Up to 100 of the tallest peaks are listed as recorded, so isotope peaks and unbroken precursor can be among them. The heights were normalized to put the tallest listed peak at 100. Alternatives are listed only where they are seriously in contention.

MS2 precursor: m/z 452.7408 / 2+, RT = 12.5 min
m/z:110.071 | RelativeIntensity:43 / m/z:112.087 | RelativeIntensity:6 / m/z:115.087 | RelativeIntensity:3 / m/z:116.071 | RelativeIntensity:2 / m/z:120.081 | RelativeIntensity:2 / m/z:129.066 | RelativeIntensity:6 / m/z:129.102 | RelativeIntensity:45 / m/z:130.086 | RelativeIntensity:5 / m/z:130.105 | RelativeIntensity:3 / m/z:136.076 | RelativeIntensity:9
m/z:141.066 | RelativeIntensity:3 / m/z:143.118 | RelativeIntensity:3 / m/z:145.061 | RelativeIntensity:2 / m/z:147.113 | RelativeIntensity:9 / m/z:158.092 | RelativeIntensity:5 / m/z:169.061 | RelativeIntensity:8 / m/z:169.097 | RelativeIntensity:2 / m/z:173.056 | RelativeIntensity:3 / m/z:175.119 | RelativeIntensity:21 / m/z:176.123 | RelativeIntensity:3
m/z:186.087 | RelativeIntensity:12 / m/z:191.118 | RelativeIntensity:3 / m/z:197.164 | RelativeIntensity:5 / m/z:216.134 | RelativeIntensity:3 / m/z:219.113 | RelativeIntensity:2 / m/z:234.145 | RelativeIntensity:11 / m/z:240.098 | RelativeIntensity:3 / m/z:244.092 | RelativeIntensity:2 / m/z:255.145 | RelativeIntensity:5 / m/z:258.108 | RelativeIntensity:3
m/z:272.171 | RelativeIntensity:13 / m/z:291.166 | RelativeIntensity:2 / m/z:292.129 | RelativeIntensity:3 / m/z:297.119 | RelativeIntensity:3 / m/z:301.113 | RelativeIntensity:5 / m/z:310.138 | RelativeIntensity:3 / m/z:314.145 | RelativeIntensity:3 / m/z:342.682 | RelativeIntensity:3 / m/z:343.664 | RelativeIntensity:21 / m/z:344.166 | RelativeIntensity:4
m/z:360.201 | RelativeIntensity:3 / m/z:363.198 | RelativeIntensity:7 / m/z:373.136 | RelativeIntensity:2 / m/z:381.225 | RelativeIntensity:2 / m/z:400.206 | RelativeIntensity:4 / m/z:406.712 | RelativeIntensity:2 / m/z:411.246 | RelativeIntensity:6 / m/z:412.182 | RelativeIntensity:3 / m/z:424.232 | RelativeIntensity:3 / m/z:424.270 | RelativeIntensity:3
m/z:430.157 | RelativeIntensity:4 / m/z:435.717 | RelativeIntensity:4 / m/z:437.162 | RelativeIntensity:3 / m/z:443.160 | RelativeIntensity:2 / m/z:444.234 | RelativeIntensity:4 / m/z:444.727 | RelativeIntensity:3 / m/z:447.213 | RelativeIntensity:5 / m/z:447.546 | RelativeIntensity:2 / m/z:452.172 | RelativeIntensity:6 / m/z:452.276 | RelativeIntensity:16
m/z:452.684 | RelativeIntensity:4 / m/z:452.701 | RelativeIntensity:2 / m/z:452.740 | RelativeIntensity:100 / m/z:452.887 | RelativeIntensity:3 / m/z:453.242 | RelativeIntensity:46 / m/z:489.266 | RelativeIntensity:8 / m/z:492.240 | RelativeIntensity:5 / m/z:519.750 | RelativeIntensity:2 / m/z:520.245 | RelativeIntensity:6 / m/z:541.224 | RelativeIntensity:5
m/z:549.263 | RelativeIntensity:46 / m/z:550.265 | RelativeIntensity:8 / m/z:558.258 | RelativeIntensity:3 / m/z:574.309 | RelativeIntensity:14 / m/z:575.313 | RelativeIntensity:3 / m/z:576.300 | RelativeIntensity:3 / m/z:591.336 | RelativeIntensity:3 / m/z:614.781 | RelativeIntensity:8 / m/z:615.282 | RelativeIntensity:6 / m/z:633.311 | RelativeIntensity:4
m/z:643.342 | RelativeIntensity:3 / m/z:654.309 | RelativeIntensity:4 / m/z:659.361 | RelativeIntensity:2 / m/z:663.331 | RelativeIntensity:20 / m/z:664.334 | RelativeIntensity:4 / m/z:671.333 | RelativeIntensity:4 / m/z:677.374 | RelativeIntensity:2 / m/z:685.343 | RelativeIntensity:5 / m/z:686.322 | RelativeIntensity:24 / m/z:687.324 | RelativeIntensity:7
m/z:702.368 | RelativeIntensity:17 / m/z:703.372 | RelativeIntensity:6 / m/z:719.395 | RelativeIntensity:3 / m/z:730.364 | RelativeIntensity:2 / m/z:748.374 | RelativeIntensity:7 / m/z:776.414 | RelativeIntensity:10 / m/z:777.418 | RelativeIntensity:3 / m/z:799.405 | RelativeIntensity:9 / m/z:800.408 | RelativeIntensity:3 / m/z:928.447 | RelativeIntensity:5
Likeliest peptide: GQQYRPR 95%
Mods: none; Formula: C38H61N15O11; Monoisotopic mass: 903.4675 Da; Backbone bonds with an ion: 5 of 6; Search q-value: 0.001; Protein: Regulator of G-protein signaling 9 (RGS9, O46469); Protein positions: 7-13; Species: Bos taurus; Peptide ends: one end was not made by the enzyme
Peak labels: [(112.09, "immonium R-NH3"), (136.08, "immonium Y"), (158.09, "a2"), (169.06, "b2-NH3"), (175.12, "y1"), (176.12, "y1 13C"), (186.09, "b2"), (255.15, "y2-NH3"), (272.17, "y2"), (297.12, "b3-NH3"), (314.15, "b3"), (360.20, "y5²⁺"), (411.25, "y3-NH3"), (424.23, "y6²⁺"), (452.74, "p²⁺"), (453.24, "p²⁺ 13C"), (574.31, "y4-NH3"), (575.31, "y4-NH3 13C"), (591.34, "y4"), (633.31, "b5"), (702.37, "y5-NH3"), (703.37, "y5-NH3 13C"), (719.40, "y5"), (730.36, "b6")]

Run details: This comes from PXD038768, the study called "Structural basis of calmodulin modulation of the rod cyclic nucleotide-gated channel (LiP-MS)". Species: Bos taurus. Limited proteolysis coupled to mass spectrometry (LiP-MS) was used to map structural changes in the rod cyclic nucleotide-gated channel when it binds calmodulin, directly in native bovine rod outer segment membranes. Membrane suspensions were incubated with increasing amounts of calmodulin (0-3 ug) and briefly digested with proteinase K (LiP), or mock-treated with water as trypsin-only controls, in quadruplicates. Sample details: material: rod outer segment membranes. The proteins were cleaved with trypsin. Spectra were recorded on Orbitrap Exploris 480 using HCD fragmentation.